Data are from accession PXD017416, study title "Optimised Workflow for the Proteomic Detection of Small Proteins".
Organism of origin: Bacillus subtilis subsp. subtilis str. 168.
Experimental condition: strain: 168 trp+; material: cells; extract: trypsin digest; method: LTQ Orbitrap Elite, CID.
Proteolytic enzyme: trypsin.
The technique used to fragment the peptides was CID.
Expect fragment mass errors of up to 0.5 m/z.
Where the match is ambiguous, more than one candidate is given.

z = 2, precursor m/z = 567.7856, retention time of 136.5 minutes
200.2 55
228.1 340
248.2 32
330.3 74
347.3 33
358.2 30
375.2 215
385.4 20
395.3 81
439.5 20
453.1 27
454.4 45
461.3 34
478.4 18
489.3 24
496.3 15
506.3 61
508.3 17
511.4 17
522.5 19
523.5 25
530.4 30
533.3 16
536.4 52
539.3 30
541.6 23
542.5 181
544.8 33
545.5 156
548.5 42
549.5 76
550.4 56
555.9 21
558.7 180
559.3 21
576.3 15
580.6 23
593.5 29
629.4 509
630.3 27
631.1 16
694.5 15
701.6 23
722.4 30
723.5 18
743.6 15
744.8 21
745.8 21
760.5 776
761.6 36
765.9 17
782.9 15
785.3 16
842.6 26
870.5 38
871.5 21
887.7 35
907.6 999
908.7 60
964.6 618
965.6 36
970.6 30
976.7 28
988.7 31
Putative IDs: {"[Carbamidomethyl]-LGFMSFFTK": "45%"}
Observed mass: 1133.557 Da
Identified fragments:
200.2 55 a2+
228.1 340 b2+
248.2 32 y2+
330.3 74 ?
347.3 33 a3+
358.2 30 ?
375.2 215 b3+
385.4 20 ?
395.3 81 y3+
439.5 20 ?
453.1 27 ?
454.4 45 y7++
461.3 34 ?
478.4 18 ?
489.3 24 ?
496.3 15 ?
506.3 61 b4+
508.3 17 ?
511.4 17 ?
522.5 19 ?
523.5 25 ?
530.4 30 ?
533.3 16 ?
536.4 52 ?
539.3 30 ?
541.6 23 ?
542.5 181 y4+
544.8 33 ?
545.5 156 ?
548.5 42 ?
549.5 76 ?
550.4 56 ?
555.9 21 ?
558.7 180 precursor-H2O++
559.3 21 ?
576.3 15 ?
580.6 23 ?
593.5 29 b5+
629.4 509 y5+
630.3 27 y5+ M+1
631.1 16 ?
694.5 15 ?
701.6 23 ?
722.4 30 b6-H2O+
723.5 18 b6-H2O+ M+1
743.6 15 ?
744.8 21 ?
745.8 21 ?
760.5 776 y6+
761.6 36 y6+ M+1
765.9 17 ?
782.9 15 ?
785.3 16 ?
842.6 26 ?
870.5 38 ?
871.5 21 ?
887.7 35 ?
907.6 999 y7+
908.7 60 y7+ M+1
964.6 618 y8+
965.6 36 y8+ M+1
970.6 30 b8-H2O+
976.7 28 ?
988.7 31 b8+